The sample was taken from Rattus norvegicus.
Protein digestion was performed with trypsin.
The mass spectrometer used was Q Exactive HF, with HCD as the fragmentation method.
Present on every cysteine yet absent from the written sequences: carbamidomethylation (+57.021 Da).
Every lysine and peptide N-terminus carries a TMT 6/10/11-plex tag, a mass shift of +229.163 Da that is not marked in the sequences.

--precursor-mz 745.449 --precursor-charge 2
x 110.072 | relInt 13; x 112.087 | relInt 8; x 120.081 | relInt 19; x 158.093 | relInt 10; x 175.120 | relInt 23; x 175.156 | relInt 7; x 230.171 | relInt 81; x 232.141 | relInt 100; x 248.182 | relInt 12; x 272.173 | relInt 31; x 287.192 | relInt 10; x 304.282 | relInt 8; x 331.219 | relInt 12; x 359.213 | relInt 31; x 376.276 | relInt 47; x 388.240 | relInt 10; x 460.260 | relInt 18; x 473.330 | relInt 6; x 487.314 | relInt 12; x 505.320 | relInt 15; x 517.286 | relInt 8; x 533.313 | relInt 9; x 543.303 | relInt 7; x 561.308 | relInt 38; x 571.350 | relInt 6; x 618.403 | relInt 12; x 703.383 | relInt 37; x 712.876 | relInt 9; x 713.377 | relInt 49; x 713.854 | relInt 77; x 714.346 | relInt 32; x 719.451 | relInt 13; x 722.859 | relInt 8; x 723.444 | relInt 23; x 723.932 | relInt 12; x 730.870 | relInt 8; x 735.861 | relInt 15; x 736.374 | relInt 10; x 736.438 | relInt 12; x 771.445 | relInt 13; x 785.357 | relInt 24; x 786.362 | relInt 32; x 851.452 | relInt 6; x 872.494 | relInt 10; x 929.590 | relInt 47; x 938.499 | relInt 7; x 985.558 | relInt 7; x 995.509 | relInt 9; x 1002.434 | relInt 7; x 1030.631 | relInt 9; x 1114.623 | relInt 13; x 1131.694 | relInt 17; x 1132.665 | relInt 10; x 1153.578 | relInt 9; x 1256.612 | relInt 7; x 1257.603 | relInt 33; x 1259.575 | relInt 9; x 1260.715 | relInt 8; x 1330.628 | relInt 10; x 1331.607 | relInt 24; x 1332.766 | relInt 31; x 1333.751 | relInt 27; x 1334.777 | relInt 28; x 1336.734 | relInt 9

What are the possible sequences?
ETTPLTIEK 99%

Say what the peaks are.
230.17 tag ion
331.22 a1
359.21 b1
376.28 y1
460.26 b2
487.31 y2-H2O
505.32 y2
533.31 a3
543.30 b3-H2O
561.31 b3
618.40 y3
719.45 y4
736.44 precursor-H2O²⁺
771.45 b5
872.49 b6
929.59 y6
1030.63 y7
1114.62 b8
1131.69 y8

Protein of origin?
G1/S-specific cyclin-D3 (Ccnd3, P48961), residues 115 to 123.

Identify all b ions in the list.
b1, b2, b3, b5, b6 and b8.

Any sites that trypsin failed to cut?
The peptide contains none.